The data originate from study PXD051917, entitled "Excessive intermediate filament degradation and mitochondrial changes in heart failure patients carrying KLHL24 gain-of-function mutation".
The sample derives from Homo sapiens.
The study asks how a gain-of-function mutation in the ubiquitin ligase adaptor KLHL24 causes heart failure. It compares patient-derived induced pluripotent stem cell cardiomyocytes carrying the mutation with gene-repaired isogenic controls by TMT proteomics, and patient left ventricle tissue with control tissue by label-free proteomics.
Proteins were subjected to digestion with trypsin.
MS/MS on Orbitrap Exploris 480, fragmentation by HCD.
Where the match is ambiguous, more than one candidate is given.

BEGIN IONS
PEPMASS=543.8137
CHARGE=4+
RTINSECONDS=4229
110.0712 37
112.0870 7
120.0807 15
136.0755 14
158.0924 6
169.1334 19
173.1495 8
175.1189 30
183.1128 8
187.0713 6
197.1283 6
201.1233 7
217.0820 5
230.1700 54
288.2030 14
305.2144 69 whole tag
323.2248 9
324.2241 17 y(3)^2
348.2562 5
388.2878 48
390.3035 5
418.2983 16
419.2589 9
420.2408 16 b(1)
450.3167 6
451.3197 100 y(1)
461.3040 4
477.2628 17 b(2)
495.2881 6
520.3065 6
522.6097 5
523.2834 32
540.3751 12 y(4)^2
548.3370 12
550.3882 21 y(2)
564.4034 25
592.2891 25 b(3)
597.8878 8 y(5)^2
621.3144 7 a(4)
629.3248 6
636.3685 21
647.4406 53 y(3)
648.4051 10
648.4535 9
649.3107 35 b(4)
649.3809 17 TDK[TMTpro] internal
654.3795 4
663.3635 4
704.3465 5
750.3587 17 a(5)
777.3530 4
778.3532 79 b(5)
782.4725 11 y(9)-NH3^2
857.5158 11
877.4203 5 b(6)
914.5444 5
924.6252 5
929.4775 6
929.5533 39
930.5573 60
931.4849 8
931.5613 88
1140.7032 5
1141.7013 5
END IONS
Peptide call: [TMTpro]-DGN[Deamidated]GEVTDK[TMTpro]PVK[TMTpro]
P(correct): 99%
Formula: C76[13C]21H161N17[15N]6O31 | Monoisotopic mass: 2171.2255 Da | Precursor mass error: +0.1 ppm | Bonds covered: 11 of 11 | Observed mass: 2171.226 Da | Stretches of unproven order: none